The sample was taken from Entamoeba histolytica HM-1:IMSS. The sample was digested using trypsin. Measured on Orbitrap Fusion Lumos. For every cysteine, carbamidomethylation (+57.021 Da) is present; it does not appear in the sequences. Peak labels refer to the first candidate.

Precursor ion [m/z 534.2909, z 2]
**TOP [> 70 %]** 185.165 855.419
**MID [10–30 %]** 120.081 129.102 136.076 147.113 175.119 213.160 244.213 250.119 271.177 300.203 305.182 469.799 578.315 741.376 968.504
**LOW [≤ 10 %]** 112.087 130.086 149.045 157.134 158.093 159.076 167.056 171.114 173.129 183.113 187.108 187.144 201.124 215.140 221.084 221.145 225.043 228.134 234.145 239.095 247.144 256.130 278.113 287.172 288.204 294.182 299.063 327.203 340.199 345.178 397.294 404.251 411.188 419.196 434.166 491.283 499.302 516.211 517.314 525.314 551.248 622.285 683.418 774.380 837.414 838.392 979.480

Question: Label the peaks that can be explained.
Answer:
y(1): 147.113
y(2): 234.145
y(3): 305.182
y(4): 404.251
y(5): 491.283
y(6): 578.315
y(7): 741.376
y(8): 855.419
y(9): 968.504
b(2): 213.160
b(3): 327.203
y(1)-18: 129.102
y(1)-17: 130.086
y(3)-18: 287.172
y(8)-18: 837.414
y(8)-17: 838.392
a(2): 185.165
int(AS): 159.076
int(VA): 171.114
int(SV): 187.108
int(IN): 228.134
int(NY-28): 250.119
int(NY): 278.113
int(SSVA): 345.178
immonium Y: 136.076

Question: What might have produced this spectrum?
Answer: VINYSSVASK - 99%